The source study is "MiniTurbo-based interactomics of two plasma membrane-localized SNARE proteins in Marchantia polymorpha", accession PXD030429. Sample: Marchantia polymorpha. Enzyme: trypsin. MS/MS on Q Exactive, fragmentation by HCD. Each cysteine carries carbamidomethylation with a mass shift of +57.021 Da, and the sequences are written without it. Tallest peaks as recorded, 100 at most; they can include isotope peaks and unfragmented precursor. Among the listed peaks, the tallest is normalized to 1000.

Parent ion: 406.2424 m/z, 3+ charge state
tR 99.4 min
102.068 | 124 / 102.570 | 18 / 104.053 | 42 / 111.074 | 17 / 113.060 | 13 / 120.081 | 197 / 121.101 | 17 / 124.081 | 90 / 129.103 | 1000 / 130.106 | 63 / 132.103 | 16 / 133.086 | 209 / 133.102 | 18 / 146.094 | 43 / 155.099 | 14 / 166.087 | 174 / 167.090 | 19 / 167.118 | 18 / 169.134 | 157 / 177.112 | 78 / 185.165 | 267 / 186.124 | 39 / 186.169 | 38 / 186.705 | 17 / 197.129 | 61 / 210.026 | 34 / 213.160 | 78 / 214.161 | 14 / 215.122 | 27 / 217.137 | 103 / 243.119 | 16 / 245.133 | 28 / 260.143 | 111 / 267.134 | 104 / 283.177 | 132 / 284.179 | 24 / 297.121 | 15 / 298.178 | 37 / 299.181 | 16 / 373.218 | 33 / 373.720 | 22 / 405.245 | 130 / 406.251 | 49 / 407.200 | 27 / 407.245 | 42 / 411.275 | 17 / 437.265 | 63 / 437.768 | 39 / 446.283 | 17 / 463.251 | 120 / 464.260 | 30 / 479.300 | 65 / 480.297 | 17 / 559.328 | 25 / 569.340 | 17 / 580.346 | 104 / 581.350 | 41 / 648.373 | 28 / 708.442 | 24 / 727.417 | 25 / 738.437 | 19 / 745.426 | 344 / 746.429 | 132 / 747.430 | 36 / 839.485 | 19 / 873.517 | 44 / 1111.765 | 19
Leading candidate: VLMKPGKPVTF, probability 99%
Modifications: none | Share of listed intensity explained: 45% | Bonds covered: 8 of 10 | Observed mass: 1215.705 Da | Peptide ends: one end was not made by the enzyme | Order taken from the database: G6-K7, P8-V9
Labelled peaks:
mz,ion
104.053,imm(M)
120.081,imm(F)
166.087,y1
167.090,y1 13C
185.165,a2
186.169,a2 13C
213.160,b2
214.161,b2 13C
267.134,y2
283.177,KPG internal
284.179,KPG internal 13C
298.178,PVT internal
299.181,PVT internal 13C
373.218,y7^2
373.720,y7^2 13C
411.275,KPGK internal
437.265,y8^2
437.768,y8^2 13C
463.251,y4
479.300,PGKPV internal
559.328,y10^2
580.346,PGKPVT internal
581.350,PGKPVT internal 13C
648.373,y6
727.417,y7-18
745.426,y7
746.429,y7 13C
747.430,y7 13C2
873.517,y8